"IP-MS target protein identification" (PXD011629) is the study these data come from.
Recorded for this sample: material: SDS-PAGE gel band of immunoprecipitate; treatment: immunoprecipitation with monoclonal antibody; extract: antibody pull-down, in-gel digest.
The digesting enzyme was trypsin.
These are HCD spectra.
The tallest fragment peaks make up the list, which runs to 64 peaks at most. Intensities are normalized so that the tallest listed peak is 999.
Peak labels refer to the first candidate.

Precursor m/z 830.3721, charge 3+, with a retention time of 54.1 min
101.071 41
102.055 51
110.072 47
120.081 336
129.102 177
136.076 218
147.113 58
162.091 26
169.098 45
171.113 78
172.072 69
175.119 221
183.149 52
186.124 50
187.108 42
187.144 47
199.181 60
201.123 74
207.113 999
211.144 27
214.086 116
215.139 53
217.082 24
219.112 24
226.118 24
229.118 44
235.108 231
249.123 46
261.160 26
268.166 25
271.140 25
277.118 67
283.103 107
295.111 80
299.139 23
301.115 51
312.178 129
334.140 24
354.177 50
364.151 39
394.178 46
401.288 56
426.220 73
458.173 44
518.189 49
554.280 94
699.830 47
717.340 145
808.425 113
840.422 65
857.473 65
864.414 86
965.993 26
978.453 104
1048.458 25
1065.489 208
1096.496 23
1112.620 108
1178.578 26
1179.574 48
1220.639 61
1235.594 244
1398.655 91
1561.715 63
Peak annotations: 175.119 = y1, 312.178 = y2, 426.220 = y3, 554.280 = y4, 717.340 = y5, 864.414 = y6, 978.453 = y7, 1065.489 = y8, 1178.578 = y9, 1235.594 = y10, 1398.655 = y11, 699.830 = y11++, 1561.715 = y12, 235.108 = b2, 364.151 = b3, 1048.458 = y8-NH3, 518.189 = b5-NH3, 207.113 = a2, 171.113 = int(GL), 172.072 = int(GN), 201.123 = int(LS), 249.123 = int(FE-CO), 271.140 = int(GNV), 277.118 = int(FE), 283.103 = int(EGN-H2O), 295.111 = int(FM[Oxidation]), 301.115 = int(EGN), 334.140 = int(FEG), 394.178 = int(VFM[Oxidation]), 458.173 = int(FM[Oxidation]Y), 101.071 = Imm-Q, 102.055 = Imm-E, 110.072 = Imm-H, 120.081 = Imm-F, 136.076 = Imm-Y
Ranked matches:
  SFEGNVFM[Oxidation]YYGLSNFYQNHR 0.99
Modifications: oxidation on M8; Chemical formula: C114H153N29O33S; Share of listed intensity explained: 73%; Backbone bonds with an ion: 14 of 19; Protein: Cell cycle control protein 50A (TMEM30A, Q9NV96); Protein positions: 113-132; Organism: Homo sapiens; Measured neutral mass: 2488.094 Da